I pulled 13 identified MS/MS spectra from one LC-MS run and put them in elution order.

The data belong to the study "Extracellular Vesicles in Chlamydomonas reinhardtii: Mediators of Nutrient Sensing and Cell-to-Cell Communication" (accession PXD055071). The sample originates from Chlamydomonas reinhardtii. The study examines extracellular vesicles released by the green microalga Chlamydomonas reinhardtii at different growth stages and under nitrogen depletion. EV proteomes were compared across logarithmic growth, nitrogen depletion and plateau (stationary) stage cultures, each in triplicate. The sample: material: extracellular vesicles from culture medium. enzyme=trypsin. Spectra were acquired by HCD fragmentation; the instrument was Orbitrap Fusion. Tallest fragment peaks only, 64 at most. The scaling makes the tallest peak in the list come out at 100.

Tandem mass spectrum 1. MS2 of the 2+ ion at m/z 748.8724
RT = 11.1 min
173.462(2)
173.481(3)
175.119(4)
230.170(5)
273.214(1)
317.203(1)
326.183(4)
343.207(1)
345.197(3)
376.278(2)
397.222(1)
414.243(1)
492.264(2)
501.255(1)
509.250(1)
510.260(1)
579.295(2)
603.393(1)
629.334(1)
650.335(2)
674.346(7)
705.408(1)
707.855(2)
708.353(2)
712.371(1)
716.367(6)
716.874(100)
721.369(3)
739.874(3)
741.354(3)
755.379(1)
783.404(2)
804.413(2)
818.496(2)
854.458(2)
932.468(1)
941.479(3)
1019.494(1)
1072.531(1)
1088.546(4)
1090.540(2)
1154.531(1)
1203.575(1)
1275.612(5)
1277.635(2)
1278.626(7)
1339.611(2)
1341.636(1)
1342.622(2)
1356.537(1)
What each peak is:
m/z 716.874: prec-CH4SO^2
m/z 230.170: cleaved tag
m/z 1088.546: y11-CH4SO
m/z 326.183: y3-NH3
m/z 175.119: y1
m/z 721.369: b5
m/z 345.197: b1
m/z 941.479: y10-CH4SO
m/z 1090.540: b9-CH4SO
m/z 579.295: b3
m/z 492.264: b2
m/z 783.404: y8-CH4SO
m/z 650.335: b4
m/z 712.371: y7-CH4SO
m/z 932.468: b7-CH4SO
m/z 343.207: y3
m/z 1154.531: b9
m/z 1019.494: b8-CH4SO
m/z 629.334: y6
m/z 317.203: a1
m/z 414.243: y4
m/z 397.222: y4-NH3
Peptide: (tmt)-DFSAAM(ox)QSAPAR - 0.90
Molecular formula: C60[13C]4H102N17[15N]O21S | Calculated mass: 1495.7292 Da | Backbone bonds with an ion: 9 of 11 | Neutral mass: 1495.730 Da

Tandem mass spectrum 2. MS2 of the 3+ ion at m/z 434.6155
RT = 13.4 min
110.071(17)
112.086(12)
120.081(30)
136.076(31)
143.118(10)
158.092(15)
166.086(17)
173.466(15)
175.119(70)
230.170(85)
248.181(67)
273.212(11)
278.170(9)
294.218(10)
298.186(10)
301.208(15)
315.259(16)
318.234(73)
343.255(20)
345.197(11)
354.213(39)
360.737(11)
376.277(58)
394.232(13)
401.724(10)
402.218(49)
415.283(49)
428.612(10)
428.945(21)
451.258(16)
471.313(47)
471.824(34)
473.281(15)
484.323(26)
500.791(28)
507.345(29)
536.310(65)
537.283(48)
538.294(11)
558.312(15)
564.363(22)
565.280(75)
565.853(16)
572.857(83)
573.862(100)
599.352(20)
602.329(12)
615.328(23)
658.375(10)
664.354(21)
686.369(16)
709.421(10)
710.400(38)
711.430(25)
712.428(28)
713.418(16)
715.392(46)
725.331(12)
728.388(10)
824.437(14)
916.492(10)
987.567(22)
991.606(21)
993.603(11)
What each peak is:
m/z 230.170: cleaved tag
m/z 175.119: y1
m/z 415.283: b3^2
m/z 471.824: b4^2
m/z 507.345: b5^2
m/z 564.363: b6^2
m/z 428.945: prec-NH3^3
m/z 158.092: y1-NH3
m/z 473.281: y4
m/z 112.086: Imm-R-NH3
m/z 602.329: y5
m/z 294.218: b1^2
m/z 428.612: prec-H2O^3
Peptide: (tmt)-K(tmt)LELANR - 0.98
Molecular formula: C52[13C]8H106N14[15N]2O15 | Calculated mass: 1300.8233 Da | Backbone bonds with an ion: 6 of 6 | Neutral mass: 1300.825 Da

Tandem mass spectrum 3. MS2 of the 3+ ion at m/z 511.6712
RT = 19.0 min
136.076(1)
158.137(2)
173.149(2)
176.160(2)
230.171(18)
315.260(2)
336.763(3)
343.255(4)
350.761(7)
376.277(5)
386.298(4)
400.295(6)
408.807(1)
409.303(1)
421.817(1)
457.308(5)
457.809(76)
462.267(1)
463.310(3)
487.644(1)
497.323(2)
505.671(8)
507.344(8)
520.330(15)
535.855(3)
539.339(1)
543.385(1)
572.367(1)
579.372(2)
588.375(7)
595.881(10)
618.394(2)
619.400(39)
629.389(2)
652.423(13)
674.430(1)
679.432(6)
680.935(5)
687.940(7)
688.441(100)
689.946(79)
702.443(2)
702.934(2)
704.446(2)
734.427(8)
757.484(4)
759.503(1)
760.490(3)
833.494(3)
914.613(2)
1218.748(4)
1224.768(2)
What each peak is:
m/z 457.809: b4^2
m/z 619.400: y4
m/z 230.171: cleaved tag
m/z 520.330: y3
m/z 595.881: y7^2
m/z 505.671: prec-H2O^3
m/z 734.427: y5
m/z 507.344: b5^2
m/z 350.761: b2^2
m/z 400.295: b3^2
m/z 376.277: y1
m/z 343.255: b1
m/z 833.494: y6
m/z 535.855: b6^2
m/z 463.310: y2
m/z 914.613: b4
m/z 315.260: a1
m/z 579.372: b7^2
m/z 572.367: int K(tmt)VD
Peptide: (tmt)-LK(tmt)VDVGSK(tmt) - 0.99
Molecular formula: C61[13C]12H128N13[15N]3O18 | Calculated mass: 1531.9906 Da | Backbone bonds with an ion: 7 of 7 | Neutral mass: 1531.992 Da

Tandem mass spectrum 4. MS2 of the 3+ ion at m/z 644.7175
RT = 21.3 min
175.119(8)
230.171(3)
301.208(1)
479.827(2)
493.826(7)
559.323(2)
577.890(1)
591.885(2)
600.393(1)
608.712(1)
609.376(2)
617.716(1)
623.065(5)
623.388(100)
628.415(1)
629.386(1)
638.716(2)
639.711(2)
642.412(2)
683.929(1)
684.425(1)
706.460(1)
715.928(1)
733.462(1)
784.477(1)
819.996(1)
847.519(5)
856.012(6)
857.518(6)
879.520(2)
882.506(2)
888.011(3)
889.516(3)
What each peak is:
m/z 623.388: prec-CH4SO^3
m/z 175.119: y1
m/z 493.826: b5^2
m/z 230.171: cleaved tag
m/z 591.885: b7^2
m/z 882.506: y8-CH4SO
m/z 638.716: prec-H2O^3
m/z 879.520: b12^2
m/z 642.412: b8^2
m/z 715.928: b9^2
m/z 301.208: b1
m/z 629.386: b4
Peptide: (tmt)-ASIQK(tmt)PVTM(ox)VLDR - 0.90
Molecular formula: C79[13C]8H152N20[15N]2O24S | Calculated mass: 1931.1280 Da | Backbone bonds with an ion: 7 of 12 | Neutral mass: 1931.131 Da

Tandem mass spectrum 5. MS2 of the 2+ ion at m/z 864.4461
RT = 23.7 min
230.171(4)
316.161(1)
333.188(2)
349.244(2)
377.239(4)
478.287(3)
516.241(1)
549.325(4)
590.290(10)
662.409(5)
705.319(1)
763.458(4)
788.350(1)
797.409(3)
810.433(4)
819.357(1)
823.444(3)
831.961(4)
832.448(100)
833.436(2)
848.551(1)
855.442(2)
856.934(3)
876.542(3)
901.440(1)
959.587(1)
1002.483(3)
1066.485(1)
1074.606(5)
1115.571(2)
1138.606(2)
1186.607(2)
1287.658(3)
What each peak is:
m/z 832.448: prec-CH4SO^2
m/z 590.290: y5
m/z 662.409: b4
m/z 1074.606: b8-CH4SO
m/z 230.171: cleaved tag
m/z 377.239: b1
m/z 549.325: b3
m/z 763.458: b5
m/z 1002.483: y9-CH4SO
m/z 1287.658: y12-CH4SO
m/z 478.287: b2
m/z 876.542: b6
m/z 855.442: prec-H2O^2
m/z 333.188: y3
m/z 349.244: a1
m/z 1186.607: y11-CH4SO
m/z 1115.571: y10-CH4SO
m/z 1138.606: b8
m/z 1066.485: y9
m/z 848.551: a6
m/z 316.161: y3-NH3
m/z 705.319: y6
m/z 901.440: y8-CH4SO
m/z 788.350: y7-CH4SO
Peptide: (tmt)-FTAITLM(ox)DQETGR - 0.99
Molecular formula: C71[13C]4H123N18[15N]O25S | Calculated mass: 1726.8763 Da | Backbone bonds with an ion: 9 of 12 | Neutral mass: 1726.878 Da

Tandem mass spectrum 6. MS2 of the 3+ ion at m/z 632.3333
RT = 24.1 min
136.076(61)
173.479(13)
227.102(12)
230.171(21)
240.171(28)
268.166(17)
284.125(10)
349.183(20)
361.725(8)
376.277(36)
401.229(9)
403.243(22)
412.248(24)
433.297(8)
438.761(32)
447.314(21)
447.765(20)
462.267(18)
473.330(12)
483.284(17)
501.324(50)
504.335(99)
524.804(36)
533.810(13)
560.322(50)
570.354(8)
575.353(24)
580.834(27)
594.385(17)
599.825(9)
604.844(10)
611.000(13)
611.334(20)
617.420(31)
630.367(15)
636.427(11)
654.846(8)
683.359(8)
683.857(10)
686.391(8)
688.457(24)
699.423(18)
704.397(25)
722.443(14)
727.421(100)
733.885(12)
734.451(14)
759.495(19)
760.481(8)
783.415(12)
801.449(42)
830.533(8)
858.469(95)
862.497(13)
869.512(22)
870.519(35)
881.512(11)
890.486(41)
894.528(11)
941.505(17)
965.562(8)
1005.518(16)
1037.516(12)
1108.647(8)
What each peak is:
m/z 727.421: b5
m/z 858.469: y8
m/z 136.076: Imm-Y
m/z 501.324: b3
m/z 801.449: y7
m/z 890.486: b6
m/z 704.397: y6
m/z 575.353: y5
m/z 230.171: cleaved tag
m/z 611.334: prec-CH4SO^3 iso1
m/z 349.183: y3
m/z 699.423: a5
m/z 462.267: y4
m/z 941.505: y9-CH4SO
m/z 1005.518: y9
m/z 611.000: prec-CH4SO^3
m/z 1037.516: b7
m/z 473.330: a3
m/z 284.125: int GPE
m/z 401.229: y7^2
m/z 686.391: y6-H2O
Peptide: (tmt)-IGTPEYM(ox)GPELISSR - 0.99
Molecular formula: C80[13C]4H136N19[15N]O27S | Calculated mass: 1893.9709 Da | Backbone bonds with an ion: 9 of 14 | Neutral mass: 1893.978 Da

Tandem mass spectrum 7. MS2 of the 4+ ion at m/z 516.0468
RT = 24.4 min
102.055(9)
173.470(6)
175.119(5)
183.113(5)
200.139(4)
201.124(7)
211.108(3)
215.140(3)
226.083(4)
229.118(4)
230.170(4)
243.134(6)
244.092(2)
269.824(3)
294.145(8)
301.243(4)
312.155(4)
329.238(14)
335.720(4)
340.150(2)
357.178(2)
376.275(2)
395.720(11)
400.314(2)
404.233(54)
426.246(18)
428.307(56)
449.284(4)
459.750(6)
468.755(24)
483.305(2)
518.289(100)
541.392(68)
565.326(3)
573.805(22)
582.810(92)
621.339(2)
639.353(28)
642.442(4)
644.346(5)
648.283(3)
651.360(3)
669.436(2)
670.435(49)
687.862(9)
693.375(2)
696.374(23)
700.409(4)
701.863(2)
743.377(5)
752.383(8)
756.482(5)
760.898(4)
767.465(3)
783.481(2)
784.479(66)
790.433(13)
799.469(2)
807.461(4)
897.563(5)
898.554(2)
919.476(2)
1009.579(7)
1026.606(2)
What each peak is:
m/z 518.289: y9^2
m/z 582.810: y10^2
m/z 541.392: b3
m/z 784.479: b5
m/z 428.307: b2
m/z 404.233: y7^2
m/z 670.435: b4
m/z 639.353: y11^2
m/z 468.755: y8^2
m/z 696.374: y12^2
m/z 573.805: y10-H2O^2
m/z 426.246: y4
m/z 329.238: b1
m/z 790.433: y7-NH3
m/z 395.720: y7-NH3^2
m/z 102.055: Imm-E
m/z 687.862: y12-NH3^2
m/z 752.383: y13-NH3^2
m/z 201.124: int EV-CO
m/z 1009.579: b7-NH3
m/z 243.134: int LE
m/z 459.750: y8-H2O^2
m/z 175.119: y1
m/z 756.482: a5
m/z 897.563: b6
m/z 807.461: y7
m/z 642.442: a4
m/z 230.170: cleaved tag
m/z 226.083: int EN-H2O
m/z 229.118: int EV
m/z 301.243: a1
m/z 760.898: y13^2
m/z 211.108: int EV-H2O
m/z 565.326: y5-NH3
m/z 269.824: y7^3
m/z 215.140: int LE-CO
m/z 919.476: y8-NH3
m/z 400.314: a2
m/z 693.375: y6-NH3
m/z 357.178: int LEN
m/z 1026.606: b7
m/z 244.092: int EN
Peptide: (tmt)-VVLENLEVEPQRPPGR - 0.99
Molecular formula: C88[13C]4H154N25[15N]O27 | Calculated mass: 2060.1581 Da | Backbone bonds with an ion: 11 of 15 | Neutral mass: 2060.158 Da

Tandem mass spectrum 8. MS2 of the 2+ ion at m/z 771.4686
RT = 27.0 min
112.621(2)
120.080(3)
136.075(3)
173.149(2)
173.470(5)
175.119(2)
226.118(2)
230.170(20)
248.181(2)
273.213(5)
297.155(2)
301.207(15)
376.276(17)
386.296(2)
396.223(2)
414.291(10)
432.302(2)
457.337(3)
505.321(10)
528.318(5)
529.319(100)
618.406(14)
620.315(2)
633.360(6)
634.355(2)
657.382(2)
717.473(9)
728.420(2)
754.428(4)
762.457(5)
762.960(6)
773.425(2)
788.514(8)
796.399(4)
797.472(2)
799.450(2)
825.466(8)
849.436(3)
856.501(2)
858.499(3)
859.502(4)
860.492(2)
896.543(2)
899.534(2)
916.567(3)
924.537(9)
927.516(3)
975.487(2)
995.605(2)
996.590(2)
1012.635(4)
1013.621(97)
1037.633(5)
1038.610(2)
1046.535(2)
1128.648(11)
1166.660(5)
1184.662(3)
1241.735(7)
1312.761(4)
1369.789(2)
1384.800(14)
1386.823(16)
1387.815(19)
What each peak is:
m/z 529.319: b3
m/z 1013.621: y7
m/z 230.170: cleaved tag
m/z 376.276: y1
m/z 301.207: b1
m/z 618.406: y3
m/z 1128.648: y8
m/z 505.321: y2
m/z 414.291: b2
m/z 717.473: y4
m/z 924.537: b7
m/z 825.466: b6
m/z 788.514: y5
m/z 1241.735: y9
m/z 762.960: prec-NH3^2
m/z 1166.660: b9
m/z 762.457: prec-H2O^2
m/z 273.213: a1
m/z 1037.633: b8
m/z 754.428: b5
m/z 916.567: y6
m/z 386.296: a2
m/z 396.223: int PQAV
m/z 995.605: y7-H2O
m/z 226.118: int PQ
m/z 899.534: y6-NH3
m/z 797.472: a6
m/z 297.155: int PQA
m/z 996.590: y7-NH3
m/z 896.543: a7
Peptide: (tmt)-ALDPQAVLEK(tmt) - 0.99
Molecular formula: C64[13C]8H122N14[15N]2O20 | Calculated mass: 1540.9230 Da | Backbone bonds with an ion: 9 of 9 | Neutral mass: 1540.923 Da

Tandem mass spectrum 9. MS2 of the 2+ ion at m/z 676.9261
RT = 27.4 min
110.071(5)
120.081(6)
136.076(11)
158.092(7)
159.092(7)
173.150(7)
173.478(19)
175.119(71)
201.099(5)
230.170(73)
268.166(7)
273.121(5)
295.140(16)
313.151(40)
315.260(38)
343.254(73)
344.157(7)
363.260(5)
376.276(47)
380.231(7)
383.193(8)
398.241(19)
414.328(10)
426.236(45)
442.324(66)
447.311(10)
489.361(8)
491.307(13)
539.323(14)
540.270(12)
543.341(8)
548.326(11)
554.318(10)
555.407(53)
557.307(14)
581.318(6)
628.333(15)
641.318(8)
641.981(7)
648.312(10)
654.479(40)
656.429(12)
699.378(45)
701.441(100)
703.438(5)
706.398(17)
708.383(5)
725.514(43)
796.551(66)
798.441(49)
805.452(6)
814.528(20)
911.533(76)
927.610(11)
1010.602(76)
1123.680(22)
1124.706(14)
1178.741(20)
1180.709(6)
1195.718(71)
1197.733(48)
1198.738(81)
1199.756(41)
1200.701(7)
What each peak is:
m/z 911.533: y9
m/z 1010.602: y10
m/z 230.170: cleaved tag
m/z 343.254: b1
m/z 175.119: y1
m/z 796.551: b6
m/z 442.324: b2
m/z 555.407: b3
m/z 798.441: y8
m/z 699.378: y7
m/z 725.514: b5
m/z 654.479: b4
m/z 315.260: a1
m/z 1178.741: b10
m/z 557.307: y5
m/z 414.328: a2
m/z 383.193: int PVAD
m/z 344.157: y3-NH3
m/z 158.092: y1-NH3
m/z 268.166: int APV
m/z 273.121: y2-NH3
Peptide: (tmt)-LVLVAAPVADR - 0.99
Molecular formula: C59[13C]4H110N15[15N]O16 | Calculated mass: 1351.8390 Da | Backbone bonds with an ion: 7 of 10 | Neutral mass: 1351.838 Da

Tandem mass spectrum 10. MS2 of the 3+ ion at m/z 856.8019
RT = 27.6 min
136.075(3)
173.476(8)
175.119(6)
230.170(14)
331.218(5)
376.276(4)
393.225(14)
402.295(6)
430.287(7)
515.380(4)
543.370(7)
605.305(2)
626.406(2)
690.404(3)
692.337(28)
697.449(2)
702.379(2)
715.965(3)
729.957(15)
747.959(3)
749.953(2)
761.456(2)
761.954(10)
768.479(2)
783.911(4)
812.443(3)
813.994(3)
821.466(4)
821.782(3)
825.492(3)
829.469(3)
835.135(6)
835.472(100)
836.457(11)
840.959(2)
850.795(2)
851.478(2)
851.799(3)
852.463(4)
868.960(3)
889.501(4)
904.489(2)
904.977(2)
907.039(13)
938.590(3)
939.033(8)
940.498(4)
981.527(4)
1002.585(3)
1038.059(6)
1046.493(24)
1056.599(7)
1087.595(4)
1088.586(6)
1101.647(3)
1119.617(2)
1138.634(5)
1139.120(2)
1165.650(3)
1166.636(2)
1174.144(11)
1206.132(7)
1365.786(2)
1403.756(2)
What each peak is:
m/z 835.472: prec-CH4SO^3
m/z 692.337: y6
m/z 1046.493: y10
m/z 230.170: cleaved tag
m/z 393.225: y3
m/z 761.954: b10^2
m/z 939.033: b14^2
m/z 430.287: b2
m/z 543.370: b3
m/z 1088.586: b17^2
m/z 402.295: a2
m/z 175.119: y1
m/z 331.218: b1
m/z 783.911: y12^2
m/z 515.380: a3
m/z 889.501: b7
m/z 1101.647: b9-CH4SO
m/z 1002.585: b8
m/z 938.590: b8-CH4SO
m/z 1165.650: b9
m/z 136.075: Imm-Y
m/z 868.960: y14^2
m/z 690.404: b4
m/z 1403.756: y11
m/z 626.406: b4-CH4SO
m/z 702.379: y11^2
m/z 768.479: b6-CH4SO
m/z 850.795: prec-H2O^3
m/z 605.305: y5
m/z 697.449: b5-CH4SO
m/z 904.489: y15^2
Peptide: (tmt)-TVLM(ox)AAGLYK(tmt)PAADSPDFAR - 0.99
Molecular formula: C110[13C]8H188N26[15N]2O33S | Calculated mass: 2567.3823 Da | Backbone bonds with an ion: 14 of 19 | Neutral mass: 2567.384 Da

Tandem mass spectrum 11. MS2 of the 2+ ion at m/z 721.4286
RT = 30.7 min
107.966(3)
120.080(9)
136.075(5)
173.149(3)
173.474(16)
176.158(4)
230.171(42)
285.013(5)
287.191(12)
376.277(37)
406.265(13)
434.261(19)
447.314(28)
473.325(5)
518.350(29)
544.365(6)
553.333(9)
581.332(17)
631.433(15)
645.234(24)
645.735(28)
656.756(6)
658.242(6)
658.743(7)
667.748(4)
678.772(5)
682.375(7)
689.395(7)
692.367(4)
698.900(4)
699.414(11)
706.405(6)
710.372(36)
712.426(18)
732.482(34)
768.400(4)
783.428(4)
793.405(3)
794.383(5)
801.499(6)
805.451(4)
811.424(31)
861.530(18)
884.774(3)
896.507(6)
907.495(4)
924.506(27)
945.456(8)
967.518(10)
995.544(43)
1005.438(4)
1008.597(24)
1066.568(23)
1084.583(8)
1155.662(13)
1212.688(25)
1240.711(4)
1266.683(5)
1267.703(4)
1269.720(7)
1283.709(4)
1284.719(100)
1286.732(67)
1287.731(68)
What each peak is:
m/z 995.544: b7
m/z 230.171: cleaved tag
m/z 376.277: y1
m/z 710.372: b4
m/z 732.482: y5
m/z 811.424: b5
m/z 518.350: y3
m/z 447.314: y2
m/z 924.506: b6
m/z 1008.597: y7
m/z 1066.568: b8
m/z 434.261: b2
m/z 861.530: y6
m/z 712.426: prec-H2O^2
m/z 581.332: b3
m/z 631.433: y4
m/z 1155.662: y8
m/z 406.265: a2
m/z 287.191: b1
m/z 120.080: Imm-F
m/z 553.333: a3
m/z 682.375: a4
m/z 896.507: a6
m/z 783.428: a5
m/z 692.367: b4-H2O
m/z 793.405: b5-H2O
Peptide: (tmt)-GFFETLAAK(tmt) - 0.99
Molecular formula: C63[13C]8H110N12[15N]2O17 | Calculated mass: 1440.8382 Da | Backbone bonds with an ion: 8 of 8 | Neutral mass: 1440.843 Da

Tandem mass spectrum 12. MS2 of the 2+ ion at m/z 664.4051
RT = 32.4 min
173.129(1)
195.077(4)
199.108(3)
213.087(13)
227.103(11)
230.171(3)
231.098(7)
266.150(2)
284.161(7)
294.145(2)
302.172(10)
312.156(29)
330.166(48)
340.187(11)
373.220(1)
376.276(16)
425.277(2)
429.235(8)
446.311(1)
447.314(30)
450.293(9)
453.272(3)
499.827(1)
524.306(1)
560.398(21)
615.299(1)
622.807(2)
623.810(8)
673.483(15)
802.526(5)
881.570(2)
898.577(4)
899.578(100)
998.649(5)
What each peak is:
m/z 899.578: y6
m/z 330.166: b3
m/z 447.314: y2
m/z 312.156: b3-H2O
m/z 560.398: y3
m/z 376.276: y1
m/z 673.483: y4
m/z 213.087: b2-H2O
m/z 340.187: int PEL
m/z 227.103: int PE
m/z 302.172: a3
m/z 450.293: y6^2
m/z 429.235: b4
m/z 231.098: b2
m/z 998.649: y7
m/z 802.526: y5
m/z 453.272: int PELL
m/z 199.108: int PE-CO
m/z 230.171: cleaved tag
m/z 881.570: y6-H2O
m/z 524.306: int PELLA
m/z 499.827: y7^2
Peptide: (ac)-STVVPELLAK(tmt) - 0.99
Molecular formula: C58[13C]4H107N12[15N]O18 | Calculated mass: 1326.7962 Da | Backbone bonds with an ion: 8 of 9 | Neutral mass: 1326.796 Da

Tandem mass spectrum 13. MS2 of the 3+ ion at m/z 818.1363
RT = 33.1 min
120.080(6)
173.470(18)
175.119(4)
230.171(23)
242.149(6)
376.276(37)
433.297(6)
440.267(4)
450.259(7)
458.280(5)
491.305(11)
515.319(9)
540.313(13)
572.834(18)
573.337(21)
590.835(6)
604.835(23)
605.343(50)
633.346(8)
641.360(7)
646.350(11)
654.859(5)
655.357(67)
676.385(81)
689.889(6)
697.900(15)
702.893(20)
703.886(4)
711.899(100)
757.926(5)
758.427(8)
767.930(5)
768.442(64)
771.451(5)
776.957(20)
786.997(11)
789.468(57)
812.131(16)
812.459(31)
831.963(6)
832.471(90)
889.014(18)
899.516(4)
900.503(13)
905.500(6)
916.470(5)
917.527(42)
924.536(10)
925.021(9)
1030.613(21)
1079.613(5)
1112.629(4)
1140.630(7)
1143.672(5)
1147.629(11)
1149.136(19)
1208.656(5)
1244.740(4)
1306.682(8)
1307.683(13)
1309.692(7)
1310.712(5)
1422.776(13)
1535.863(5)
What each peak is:
m/z 711.899: b8^2
m/z 832.471: b10^2
m/z 676.385: y4
m/z 655.357: b7^2
m/z 768.442: b9^2
m/z 789.468: y5
m/z 605.343: y3
m/z 917.527: y6
m/z 376.276: y1
m/z 812.459: prec-NH3^3
m/z 604.835: b6^2
m/z 230.171: cleaved tag
m/z 1030.613: y7
m/z 702.893: b8-H2O^2
m/z 889.014: b11^2
m/z 812.131: prec-H2O^3
m/z 900.503: y6-NH3
m/z 1422.776: b8
m/z 540.313: b5^2
m/z 646.350: b7-H2O^2
m/z 491.305: y2
m/z 924.536: b12^2
m/z 450.259: y6-H2O^2
m/z 1309.692: b7
m/z 242.149: int LQ
m/z 1535.863: b9
m/z 1208.656: b6
m/z 771.451: y5-H2O
m/z 1079.613: b5
m/z 899.516: y6-H2O
m/z 440.267: b3^2
m/z 1244.740: y9
Peptide: (tmt)-YK(tmt)EAEETLLQIANDK(tmt) - 0.99
Molecular formula: C101[13C]12H185N22[15N]3O34 | Calculated mass: 2451.3829 Da | Backbone bonds with an ion: 11 of 14 | Neutral mass: 2451.387 Da